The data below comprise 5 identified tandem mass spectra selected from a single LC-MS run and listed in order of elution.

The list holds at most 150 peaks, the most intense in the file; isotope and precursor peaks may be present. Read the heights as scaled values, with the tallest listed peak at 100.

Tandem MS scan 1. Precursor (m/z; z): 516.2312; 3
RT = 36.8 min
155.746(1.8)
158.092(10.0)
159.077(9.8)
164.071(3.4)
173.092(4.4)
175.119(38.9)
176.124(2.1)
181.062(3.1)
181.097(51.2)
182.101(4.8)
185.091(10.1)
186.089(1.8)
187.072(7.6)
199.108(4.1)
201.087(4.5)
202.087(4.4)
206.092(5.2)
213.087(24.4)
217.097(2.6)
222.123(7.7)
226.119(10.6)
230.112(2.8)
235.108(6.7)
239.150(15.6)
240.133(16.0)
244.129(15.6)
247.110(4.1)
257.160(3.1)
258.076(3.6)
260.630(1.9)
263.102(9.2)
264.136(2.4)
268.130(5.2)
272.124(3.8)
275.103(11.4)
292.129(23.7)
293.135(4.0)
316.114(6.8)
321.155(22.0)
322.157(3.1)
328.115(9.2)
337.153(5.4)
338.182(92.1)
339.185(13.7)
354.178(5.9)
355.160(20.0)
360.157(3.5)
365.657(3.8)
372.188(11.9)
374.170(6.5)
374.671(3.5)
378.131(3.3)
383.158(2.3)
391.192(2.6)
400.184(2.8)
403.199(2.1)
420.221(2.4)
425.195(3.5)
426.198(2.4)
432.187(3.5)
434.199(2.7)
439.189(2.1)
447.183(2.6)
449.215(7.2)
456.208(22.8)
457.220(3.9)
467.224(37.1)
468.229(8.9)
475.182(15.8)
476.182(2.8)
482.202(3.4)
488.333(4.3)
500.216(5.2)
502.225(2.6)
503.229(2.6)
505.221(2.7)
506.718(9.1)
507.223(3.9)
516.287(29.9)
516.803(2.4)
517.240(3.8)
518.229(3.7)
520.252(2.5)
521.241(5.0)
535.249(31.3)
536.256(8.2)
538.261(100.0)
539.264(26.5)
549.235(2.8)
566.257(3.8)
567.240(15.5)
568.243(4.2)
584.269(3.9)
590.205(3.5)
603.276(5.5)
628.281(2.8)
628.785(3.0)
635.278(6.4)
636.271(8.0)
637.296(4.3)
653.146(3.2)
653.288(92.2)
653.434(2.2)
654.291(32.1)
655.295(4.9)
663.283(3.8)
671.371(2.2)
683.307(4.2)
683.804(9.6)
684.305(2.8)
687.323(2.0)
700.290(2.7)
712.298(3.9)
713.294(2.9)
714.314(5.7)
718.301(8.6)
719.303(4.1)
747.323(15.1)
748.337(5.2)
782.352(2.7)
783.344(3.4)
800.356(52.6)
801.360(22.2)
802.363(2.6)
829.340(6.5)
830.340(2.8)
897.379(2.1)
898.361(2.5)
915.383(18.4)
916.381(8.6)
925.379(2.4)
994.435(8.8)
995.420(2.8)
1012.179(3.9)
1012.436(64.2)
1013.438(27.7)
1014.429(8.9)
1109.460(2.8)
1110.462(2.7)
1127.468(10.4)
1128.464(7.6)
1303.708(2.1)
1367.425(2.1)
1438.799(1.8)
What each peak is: [(175.119, "y1"), (338.182, "y2"), (467.224, "y3"), (538.261, "y4"), (653.288, "y5"), (800.356, "y6"), (915.383, "y7"), (1012.436, "y8"), (506.718, "y8^2"), (1127.468, "y9"), (628.281, "y10^2"), (292.129, "b2"), (420.221, "b3"), (535.249, "b4"), (268.130, "b4^2"), (747.323, "b6"), (374.170, "b6^2"), (505.221, "b8^2"), (158.092, "y1-NH3"), (321.155, "y2-NH3"), (449.215, "y3-H2O"), (520.252, "y4-H2O"), (521.241, "y4-NH3"), (260.630, "y4-H2O^2"), (635.278, "y5-H2O"), (636.271, "y5-NH3"), (782.352, "y6-H2O"), (897.379, "y7-H2O"), (898.361, "y7-NH3"), (994.435, "y8-H2O"), (995.420, "y8-NH3"), (1109.460, "y9-H2O"), (683.307, "y11-H2O^2"), (683.804, "y11-NH3^2"), (275.103, "b2-NH3"), (403.199, "b3-NH3"), (518.229, "b4-NH3"), (365.657, "b6-NH3^2"), (439.189, "b7-NH3^2"), (264.136, "a2"), (159.077, "internal DA-CO"), (173.092, "internal AE-CO"), (185.091, "internal DP-CO"), (187.072, "internal DA"), (201.087, "internal AE"), (213.087, "internal DP"), (235.108, "internal DF-CO"), (244.129, "internal KD"), (257.160, "internal QK"), (263.102, "internal DF"), (316.114, "internal DAE"), (328.115, "internal DPD"), (360.157, "internal PDF"), (372.188, "internal QKD"), (378.131, "internal DFD"), (456.208, "internal KDPD"), (475.182, "internal DPDF"), (176.124, "y1 13C"), (293.135, "b2 13C"), (322.157, "y2-NH3 13C"), (339.185, "y2 13C"), (374.671, "b6^2 13C"), (468.229, "y3 13C"), (476.182, "internal DPDF 13C"), (507.223, "y8^2 13C"), (536.256, "b4 13C"), (539.264, "y4 13C"), (628.785, "y10^2 13C"), (654.291, "y5 13C"), (655.295, "y5 13C2"), (684.305, "y11-NH3^2 13C"), (801.360, "y6 13C"), (802.363, "y6 13C2"), (916.381, "y7 13C"), (1013.438, "y8 13C"), (1110.462, "y9-H2O 13C"), (1128.464, "y9 13C")]
Call: YQKDPDFDAEYR, 99%
Calculated mass: 1545.6736 Da | Protein match: Tryptophan synthase beta chain (trpB, Q1LKI2) | Location: 47-58

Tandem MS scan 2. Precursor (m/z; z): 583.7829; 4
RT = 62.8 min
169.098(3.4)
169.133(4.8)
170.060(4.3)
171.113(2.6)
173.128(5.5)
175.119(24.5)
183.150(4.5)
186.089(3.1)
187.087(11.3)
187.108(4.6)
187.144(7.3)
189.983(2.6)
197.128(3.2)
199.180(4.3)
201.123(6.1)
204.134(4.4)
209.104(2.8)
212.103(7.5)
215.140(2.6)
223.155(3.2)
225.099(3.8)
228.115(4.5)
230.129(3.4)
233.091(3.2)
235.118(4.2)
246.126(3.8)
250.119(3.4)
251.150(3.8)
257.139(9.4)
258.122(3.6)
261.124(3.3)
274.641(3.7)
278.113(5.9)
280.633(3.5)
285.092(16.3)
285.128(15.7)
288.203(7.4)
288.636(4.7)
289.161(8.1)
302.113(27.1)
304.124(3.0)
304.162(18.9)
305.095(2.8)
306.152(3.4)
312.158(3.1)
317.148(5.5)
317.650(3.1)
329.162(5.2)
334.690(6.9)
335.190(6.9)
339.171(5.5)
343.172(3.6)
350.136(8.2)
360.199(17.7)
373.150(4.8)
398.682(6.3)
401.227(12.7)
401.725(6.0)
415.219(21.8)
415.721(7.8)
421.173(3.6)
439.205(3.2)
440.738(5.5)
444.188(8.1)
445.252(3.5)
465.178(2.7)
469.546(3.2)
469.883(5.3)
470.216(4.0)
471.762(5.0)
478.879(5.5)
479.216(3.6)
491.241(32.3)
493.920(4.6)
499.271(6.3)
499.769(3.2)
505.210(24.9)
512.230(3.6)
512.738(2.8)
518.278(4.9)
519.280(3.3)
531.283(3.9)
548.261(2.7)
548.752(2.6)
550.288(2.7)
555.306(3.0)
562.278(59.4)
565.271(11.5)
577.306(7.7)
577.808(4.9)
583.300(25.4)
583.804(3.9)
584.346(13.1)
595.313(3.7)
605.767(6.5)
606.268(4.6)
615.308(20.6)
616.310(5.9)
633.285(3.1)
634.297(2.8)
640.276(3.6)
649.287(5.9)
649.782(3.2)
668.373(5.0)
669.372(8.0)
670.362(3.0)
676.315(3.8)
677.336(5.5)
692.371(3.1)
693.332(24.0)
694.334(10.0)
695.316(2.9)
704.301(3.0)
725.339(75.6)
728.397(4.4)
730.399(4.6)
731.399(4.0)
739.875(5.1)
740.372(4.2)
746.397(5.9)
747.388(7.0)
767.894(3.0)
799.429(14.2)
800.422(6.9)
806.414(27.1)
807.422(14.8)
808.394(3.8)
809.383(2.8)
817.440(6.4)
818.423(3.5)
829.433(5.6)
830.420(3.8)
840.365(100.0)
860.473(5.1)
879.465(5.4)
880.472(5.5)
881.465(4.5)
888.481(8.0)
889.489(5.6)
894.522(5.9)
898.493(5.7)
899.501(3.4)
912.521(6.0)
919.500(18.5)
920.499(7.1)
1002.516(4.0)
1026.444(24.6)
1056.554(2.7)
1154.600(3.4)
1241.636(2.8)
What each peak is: [(175.119, "y1"), (304.162, "y2"), (615.308, "y5"), (728.397, "y6"), (799.429, "y7"), (898.493, "y8"), (518.278, "y9^2"), (439.205, "b4"), (288.636, "b5^2"), (633.285, "b6"), (317.148, "b6^2"), (398.682, "b7^2"), (548.261, "b10^2"), (605.767, "b11^2"), (649.287, "b12^2"), (478.879, "b13^3"), (880.472, "y8-H2O"), (640.276, "b12-H2O^2"), (257.139, "a2"), (317.650, "b6^2 13C"), (479.216, "b13^3 13C"), (606.268, "b11^2 13C"), (616.310, "y5 13C"), (899.501, "y8 13C")]
Call: HFPGHGYVEADSHVAIPVDER, 90%
Calculated mass: 2331.1032 Da | Protein match: Beta-hexosaminidase (nagZ, Q1LKN6) | Location: 176-196
Likely co-fragmented peptide: AAWDYAMAGGR/2 at m/z 584.76, with y3 289.161, b3 329.162, y4 360.199, b4 444.188, y5 491.241, y6 562.278, y7 725.339, y8 840.365, y9 1026.444

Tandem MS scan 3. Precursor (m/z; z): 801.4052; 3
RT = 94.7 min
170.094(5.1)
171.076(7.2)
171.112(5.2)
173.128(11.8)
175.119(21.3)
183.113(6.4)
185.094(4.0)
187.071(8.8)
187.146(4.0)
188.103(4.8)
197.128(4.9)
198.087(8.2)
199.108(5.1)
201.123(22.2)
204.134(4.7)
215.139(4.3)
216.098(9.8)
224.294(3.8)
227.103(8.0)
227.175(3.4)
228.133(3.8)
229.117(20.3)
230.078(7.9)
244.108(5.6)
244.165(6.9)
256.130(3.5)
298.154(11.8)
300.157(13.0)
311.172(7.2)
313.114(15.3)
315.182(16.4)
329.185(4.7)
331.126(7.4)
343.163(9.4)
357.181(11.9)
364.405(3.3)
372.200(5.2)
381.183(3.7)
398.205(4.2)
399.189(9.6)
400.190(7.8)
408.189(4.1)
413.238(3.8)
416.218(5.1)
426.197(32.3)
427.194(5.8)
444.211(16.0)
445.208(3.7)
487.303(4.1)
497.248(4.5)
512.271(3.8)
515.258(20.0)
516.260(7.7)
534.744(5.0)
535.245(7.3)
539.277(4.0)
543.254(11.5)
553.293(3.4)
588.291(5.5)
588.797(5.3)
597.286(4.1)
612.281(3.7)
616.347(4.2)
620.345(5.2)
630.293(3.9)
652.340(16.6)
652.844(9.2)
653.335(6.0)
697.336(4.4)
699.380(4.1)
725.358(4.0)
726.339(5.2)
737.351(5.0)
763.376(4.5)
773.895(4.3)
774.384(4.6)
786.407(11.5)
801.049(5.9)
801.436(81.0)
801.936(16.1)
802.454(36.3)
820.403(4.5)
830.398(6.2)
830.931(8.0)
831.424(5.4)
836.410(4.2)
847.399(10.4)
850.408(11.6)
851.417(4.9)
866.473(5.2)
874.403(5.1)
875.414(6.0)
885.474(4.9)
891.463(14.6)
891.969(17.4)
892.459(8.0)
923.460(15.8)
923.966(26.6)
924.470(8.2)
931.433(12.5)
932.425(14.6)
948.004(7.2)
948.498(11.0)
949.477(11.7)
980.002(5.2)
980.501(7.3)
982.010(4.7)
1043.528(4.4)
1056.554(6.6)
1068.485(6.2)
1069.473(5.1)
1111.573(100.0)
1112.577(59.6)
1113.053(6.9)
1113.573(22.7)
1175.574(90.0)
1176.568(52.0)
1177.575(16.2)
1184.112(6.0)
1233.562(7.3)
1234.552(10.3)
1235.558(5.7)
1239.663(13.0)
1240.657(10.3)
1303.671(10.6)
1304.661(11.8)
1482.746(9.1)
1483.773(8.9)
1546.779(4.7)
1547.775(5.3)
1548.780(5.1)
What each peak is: [(175.119, "y1"), (487.303, "y4"), (616.347, "y5"), (763.376, "y6"), (850.408, "y7"), (949.477, "y8"), (1175.574, "y10"), (588.291, "y10^2"), (1303.671, "y11"), (652.340, "y11^2"), (1546.779, "y13"), (773.895, "y13^2"), (923.460, "y16^2"), (980.002, "y17^2"), (229.117, "b2"), (343.163, "b3"), (444.211, "b4"), (300.157, "y5-NH3^2"), (699.380, "y6-CH4SO"), (786.407, "y7-CH4SO"), (1111.573, "y10-CH4SO"), (1239.663, "y11-CH4SO"), (891.463, "y16-CH4SO^2"), (948.004, "y17-CH4SO^2"), (426.197, "b4-H2O"), (539.277, "b5-H2O"), (597.286, "b6-NH3"), (725.358, "b7-H2O"), (726.339, "b7-NH3"), (201.123, "a2"), (416.218, "a4"), (311.172, "internal NTI-H2O"), (313.114, "internal DNT-H2O"), (329.185, "internal NTI"), (331.126, "internal DNT"), (413.238, "internal IGEL"), (588.797, "y10^2 13C"), (652.844, "y11^2 13C"), (851.417, "y7 13C"), (891.969, "y16-CH4SO^2 13C"), (923.966, "y16^2 13C"), (924.470, "y16^2 13C2"), (948.498, "y17-CH4SO^2 13C"), (980.501, "y17^2 13C"), (1112.577, "y10-CH4SO 13C"), (1113.573, "y10-CH4SO 13C2"), (1176.568, "y10 13C"), (1177.575, "y10 13C2"), (1240.657, "y11-CH4SO 13C"), (1547.775, "y13 13C"), (1548.780, "y13 13C2")]
Call: IDNTIGELGWKPEVSM(ox)EQALR, 99%
Calculated mass: 2401.1948 Da

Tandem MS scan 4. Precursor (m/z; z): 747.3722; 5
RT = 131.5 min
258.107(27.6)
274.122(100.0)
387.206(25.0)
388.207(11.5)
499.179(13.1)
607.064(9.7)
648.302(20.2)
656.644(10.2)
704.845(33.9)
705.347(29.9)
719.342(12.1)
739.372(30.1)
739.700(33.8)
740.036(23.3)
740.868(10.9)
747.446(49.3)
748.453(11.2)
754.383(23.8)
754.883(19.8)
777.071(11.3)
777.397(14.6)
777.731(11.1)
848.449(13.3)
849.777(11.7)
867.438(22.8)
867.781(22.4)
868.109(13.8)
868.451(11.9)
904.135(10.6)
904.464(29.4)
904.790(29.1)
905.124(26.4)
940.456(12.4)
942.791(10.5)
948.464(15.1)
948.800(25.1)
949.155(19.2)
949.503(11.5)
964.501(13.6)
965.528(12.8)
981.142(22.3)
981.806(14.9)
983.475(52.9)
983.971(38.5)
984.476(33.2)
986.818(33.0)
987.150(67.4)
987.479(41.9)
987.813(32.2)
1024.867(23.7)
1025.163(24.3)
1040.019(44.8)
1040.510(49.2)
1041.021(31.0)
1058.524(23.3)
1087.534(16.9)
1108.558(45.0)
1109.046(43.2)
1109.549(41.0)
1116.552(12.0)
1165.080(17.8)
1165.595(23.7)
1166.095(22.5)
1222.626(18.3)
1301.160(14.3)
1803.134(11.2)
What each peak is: [(719.342, "y7"), (648.302, "y12^2"), (704.845, "y13^2"), (754.383, "y14^2"), (983.475, "y18^2"), (1040.019, "y19^2"), (1108.558, "y20^2"), (739.372, "y20^3"), (1165.080, "y21^2"), (777.071, "y21^3"), (848.449, "y23^3"), (867.438, "y24^3"), (948.464, "y26^3"), (986.818, "y27^3"), (274.122, "b2"), (387.206, "b3"), (388.207, "b3 13C"), (705.347, "y13^2 13C"), (739.700, "y20^3 13C"), (740.036, "y20^3 13C2"), (754.883, "y14^2 13C"), (867.781, "y24^3 13C"), (868.109, "y24^3 13C2"), (868.451, "y24^3 13C3"), (948.800, "y26^3 13C"), (983.971, "y18^2 13C"), (984.476, "y18^2 13C2"), (987.150, "y27^3 13C"), (987.479, "y27^3 13C2"), (987.813, "y27^3 13C3")]
Call: C(cam)LISSTLDDQGTILHLSSFHVLSFGERPSGSSER, 90%
Calculated mass: 3731.8213 Da | Protein match: 2-dehydropantoate 2-reductase (panE, Q1LB47) | Location: 125-158

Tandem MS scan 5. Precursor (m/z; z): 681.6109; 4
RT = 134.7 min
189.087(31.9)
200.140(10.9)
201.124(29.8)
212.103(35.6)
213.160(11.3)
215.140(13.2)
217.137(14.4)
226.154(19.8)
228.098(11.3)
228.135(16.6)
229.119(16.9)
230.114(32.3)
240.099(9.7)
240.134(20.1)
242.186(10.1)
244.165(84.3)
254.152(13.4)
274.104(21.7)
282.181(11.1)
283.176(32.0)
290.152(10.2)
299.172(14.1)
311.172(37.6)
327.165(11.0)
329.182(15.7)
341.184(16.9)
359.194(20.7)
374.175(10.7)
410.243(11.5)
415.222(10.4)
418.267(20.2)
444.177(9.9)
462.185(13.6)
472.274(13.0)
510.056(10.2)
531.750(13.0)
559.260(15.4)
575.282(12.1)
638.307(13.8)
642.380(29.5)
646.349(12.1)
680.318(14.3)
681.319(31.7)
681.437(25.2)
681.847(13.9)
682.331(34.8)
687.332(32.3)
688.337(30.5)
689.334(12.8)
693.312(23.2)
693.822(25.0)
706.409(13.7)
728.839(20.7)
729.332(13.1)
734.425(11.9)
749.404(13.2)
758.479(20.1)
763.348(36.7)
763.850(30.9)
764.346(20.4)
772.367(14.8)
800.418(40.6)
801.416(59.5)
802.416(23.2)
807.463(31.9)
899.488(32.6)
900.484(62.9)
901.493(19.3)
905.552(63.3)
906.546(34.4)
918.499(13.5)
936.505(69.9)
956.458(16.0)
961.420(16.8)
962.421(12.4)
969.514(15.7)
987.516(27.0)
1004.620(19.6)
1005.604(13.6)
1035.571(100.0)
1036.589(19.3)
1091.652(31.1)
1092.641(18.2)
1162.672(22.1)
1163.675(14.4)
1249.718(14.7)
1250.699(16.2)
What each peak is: [(244.165, "y2"), (359.194, "y3"), (472.274, "y4"), (642.380, "y6"), (956.458, "b7"), (693.312, "b10^2"), (728.839, "b11^2"), (772.367, "b12^2"), (226.154, "y2-H2O"), (341.184, "y3-H2O"), (763.348, "b12-H2O^2"), (763.850, "b12-H2O^2 13C"), (764.346, "b12-H2O^2 13C2")]
Call: LYHEHIYWDQASVLVQVGLLDPK, 90%
Calculated mass: 2722.4119 Da | Protein match: Dienelactone hydrolase (Carboxymethylenebutenolidase) (Rmet_3321, Q1LI33) | Location: 354-376
Likely co-fragmented peptide: AGTVVETIDAFLK/2 at m/z 682.38, with b3 230.114, b4 329.182, y6 706.409, y7 807.463, y8 936.505, y9 1035.571

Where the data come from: Taxon: Cupriavidus metallidurans CH34. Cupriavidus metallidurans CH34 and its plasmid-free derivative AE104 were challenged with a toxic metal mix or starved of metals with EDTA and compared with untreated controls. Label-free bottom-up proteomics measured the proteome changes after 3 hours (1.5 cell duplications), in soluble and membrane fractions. Recorded for this sample: medium: Tris-buffered mineral salt medium with sodium gluconate. Proteolysis was carried out with trypsin. Instrument: Orbitrap Exploris 480; fragmentation: HCD.